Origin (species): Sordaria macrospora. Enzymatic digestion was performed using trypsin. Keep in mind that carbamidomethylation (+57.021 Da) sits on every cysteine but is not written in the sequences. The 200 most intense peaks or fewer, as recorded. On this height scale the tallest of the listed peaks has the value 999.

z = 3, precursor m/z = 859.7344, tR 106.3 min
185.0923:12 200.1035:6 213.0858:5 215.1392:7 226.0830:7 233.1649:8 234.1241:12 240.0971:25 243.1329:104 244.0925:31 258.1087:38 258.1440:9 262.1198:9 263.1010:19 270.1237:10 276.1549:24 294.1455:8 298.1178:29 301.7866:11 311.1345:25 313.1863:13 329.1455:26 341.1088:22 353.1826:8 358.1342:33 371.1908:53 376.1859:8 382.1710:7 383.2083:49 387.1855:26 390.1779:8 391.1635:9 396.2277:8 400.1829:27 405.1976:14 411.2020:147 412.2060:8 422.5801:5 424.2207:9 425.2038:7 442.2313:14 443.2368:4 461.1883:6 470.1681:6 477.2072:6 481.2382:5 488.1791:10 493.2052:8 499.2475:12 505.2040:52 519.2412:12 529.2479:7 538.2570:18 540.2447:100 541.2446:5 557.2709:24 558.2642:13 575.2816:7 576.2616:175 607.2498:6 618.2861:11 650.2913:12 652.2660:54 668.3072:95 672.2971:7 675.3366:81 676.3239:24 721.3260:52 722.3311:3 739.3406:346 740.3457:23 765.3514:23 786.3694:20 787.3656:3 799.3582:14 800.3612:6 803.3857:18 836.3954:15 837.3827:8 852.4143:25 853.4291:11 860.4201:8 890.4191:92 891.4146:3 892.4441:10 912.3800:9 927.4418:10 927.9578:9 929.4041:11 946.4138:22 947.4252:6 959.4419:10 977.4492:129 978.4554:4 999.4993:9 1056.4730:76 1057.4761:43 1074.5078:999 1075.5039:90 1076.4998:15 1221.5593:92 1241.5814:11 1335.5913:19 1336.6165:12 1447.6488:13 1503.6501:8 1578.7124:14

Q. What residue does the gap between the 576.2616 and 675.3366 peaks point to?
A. Observed difference: 99.0750. Matching residue: valine (V). Residue mass: 99.0684.

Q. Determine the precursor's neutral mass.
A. Subtract 1.00728 from the m/z and multiply the result by 3: 2576.181 Da.

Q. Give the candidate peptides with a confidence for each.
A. (pyro)-QWLEQALFDQNFPSSQVGNEEK
ID confidence: firm, 99%

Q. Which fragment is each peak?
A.
185.0923 internal PS
200.1035 internal QA
215.1392 internal LE-CO
234.1241 internal NF-CO
240.0971 internal EQ-H2O
243.1329 internal LE
244.0925 internal DQ
258.1087 internal EQ
258.1440 y2-H2O+
262.1198 internal NF
263.1010 internal FD
270.1237 a2+
276.1549 y2+
298.1178 b2+
311.1345 internal EQA-H2O
313.1863 internal QAL
329.1455 internal EQA
353.1826 internal LEQ-H2O
358.1342 internal DQN
371.1908 internal LEQ
376.1859 internal LFD
383.2083 a3+
387.1855 y3-H2O+
390.1779 internal QNF
391.1635 internal FDQ
400.1829 internal PSSQ
405.1976 y3+
411.2020 b3+
412.2060 b3+ isotope
442.2313 internal LEQA
443.2368 internal LEQA isotope
499.2475 internal PSSQV
505.2040 internal FDQN
519.2412 y4+
529.2479 y10-NH3++
540.2447 b4+
541.2446 b4+ isotope
557.2709 internal WLEQ
576.2616 y5+
650.2913 b5-H2O+
668.3072 b5+
675.3366 y6+
721.3260 b6-H2O+
722.3311 b6-H2O+ isotope
739.3406 b6+
740.3457 b6+ isotope
786.3694 y7-NH3+
787.3656 y7-NH3+ isotope
803.3857 y7+
852.4143 b7+
890.4191 y8+
891.4146 y8+ isotope
959.4419 y9-H2O+
977.4492 y9+
978.4554 y9+ isotope
999.4993 b8+
1074.5078 y10+
1075.5039 y10+ isotope
1076.4998 y10+ 2nd isotope
1221.5593 y11+
1578.7124 y14+

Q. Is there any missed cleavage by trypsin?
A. Zero.